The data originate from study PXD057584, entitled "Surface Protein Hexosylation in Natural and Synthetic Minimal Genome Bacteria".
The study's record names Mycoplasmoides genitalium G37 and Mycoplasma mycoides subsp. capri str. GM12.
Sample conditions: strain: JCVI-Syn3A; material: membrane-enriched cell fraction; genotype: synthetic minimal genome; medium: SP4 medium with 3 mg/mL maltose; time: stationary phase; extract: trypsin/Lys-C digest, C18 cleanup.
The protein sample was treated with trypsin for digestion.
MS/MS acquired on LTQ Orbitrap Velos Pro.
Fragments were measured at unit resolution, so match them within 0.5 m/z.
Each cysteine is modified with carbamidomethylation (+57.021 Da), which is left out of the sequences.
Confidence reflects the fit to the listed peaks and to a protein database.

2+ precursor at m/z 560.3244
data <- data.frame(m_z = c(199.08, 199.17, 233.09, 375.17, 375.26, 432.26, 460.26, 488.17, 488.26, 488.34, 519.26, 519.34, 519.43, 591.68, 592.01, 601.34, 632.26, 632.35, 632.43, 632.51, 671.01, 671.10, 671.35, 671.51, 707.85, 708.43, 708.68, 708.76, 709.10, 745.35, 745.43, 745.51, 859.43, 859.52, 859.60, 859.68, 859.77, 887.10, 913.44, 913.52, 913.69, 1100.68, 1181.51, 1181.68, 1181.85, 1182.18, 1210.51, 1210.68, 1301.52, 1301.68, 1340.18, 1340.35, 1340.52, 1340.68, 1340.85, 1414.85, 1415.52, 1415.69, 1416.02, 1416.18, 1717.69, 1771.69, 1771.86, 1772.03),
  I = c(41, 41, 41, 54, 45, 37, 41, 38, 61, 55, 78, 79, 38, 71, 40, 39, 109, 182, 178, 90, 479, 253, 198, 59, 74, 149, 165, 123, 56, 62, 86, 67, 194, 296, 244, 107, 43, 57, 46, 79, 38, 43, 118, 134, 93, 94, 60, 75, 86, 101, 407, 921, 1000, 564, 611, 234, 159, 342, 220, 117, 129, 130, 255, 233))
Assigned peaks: 859.52 y8; 671.35 b6-NH3; 632.35 y6; 745.43 y7 or b7; 519.34 y5; 488.26 b4; 233.09 a2; 460.26 a4; 601.34 b5; 432.26 y4
Call: FLNIISGLDK
Estimated probability: 0.85
Calculated monoisotopic mass: 1118.6336 Da | Precursor mass error: +0.6 ppm | Share of listed intensity explained: 10% | Bond coverage: 4 of 9 | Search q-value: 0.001 | Cleavage: one end was not made by the enzyme | Order taken from the database: F1-L2, N3-I4, G7-K10